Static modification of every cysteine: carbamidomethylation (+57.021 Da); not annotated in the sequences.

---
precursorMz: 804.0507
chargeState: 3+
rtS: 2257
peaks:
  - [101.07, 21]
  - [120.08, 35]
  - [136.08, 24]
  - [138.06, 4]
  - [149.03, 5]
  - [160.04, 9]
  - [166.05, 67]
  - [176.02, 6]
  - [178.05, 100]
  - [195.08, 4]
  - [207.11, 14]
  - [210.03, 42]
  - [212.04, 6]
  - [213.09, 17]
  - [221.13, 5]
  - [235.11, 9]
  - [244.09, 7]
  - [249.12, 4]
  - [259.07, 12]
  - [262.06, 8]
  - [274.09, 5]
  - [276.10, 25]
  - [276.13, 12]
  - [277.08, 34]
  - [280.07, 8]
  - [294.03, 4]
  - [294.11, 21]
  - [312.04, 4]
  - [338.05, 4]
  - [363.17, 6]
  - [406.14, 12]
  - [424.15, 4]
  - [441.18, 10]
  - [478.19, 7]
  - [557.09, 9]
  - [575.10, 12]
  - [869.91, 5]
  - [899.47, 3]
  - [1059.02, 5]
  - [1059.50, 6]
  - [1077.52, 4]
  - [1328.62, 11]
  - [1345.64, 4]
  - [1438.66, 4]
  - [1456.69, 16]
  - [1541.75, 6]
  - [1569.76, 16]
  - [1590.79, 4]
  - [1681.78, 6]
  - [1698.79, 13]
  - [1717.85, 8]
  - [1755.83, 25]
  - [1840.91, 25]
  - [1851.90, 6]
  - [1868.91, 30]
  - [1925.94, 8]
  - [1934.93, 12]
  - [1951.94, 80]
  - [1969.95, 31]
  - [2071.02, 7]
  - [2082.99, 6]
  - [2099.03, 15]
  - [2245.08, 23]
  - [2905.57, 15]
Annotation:
y_1	166.05
y_2	294.11
y_3	441.18
b_2	235.11
b_3	363.17
b_4	478.19
b_9	1077.52
b_11	1328.62
b_12	1456.69
b_13	1569.76
b_14	1698.79
b_15	1755.83
b_16	1868.91
b_17	1969.95
b_18(2+)	1059.02
b_19	2245.08
y_2-H2O	276.10
y_2-NH3	277.08
y_3-NH3	424.15
b_9-H2O	1059.50
b_12-H2O	1438.66
b_14-NH3	1681.78
b_15-NH3(2+)	869.91
b_16-NH3	1851.90
b_17-H2O	1951.94
b_18-H2O	2099.03
a_2	207.11
a_16	1840.91
internal TF-CO	221.13
internal QD	244.09
internal TF	249.12
internal FQ	276.13
imm. Q	101.07
imm. F	120.08
imm. Y	136.08
Sequences that fit:
#1 YAQDTQEKLNHQLEGLTFQM[+15.9949] 99%
PTMs: oxidation on M20; Mass error: +1.3 ppm; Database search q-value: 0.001; Residues whose order the peaks leave open: Y1-A2, T5-L9, N10-H11

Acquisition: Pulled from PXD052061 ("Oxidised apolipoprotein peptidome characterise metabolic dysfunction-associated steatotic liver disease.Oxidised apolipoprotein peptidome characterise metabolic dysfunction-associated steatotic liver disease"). The sample analysed here came from Homo sapiens. The experiment did not involve protease digestion of the sample. Acquired on Q Exactive.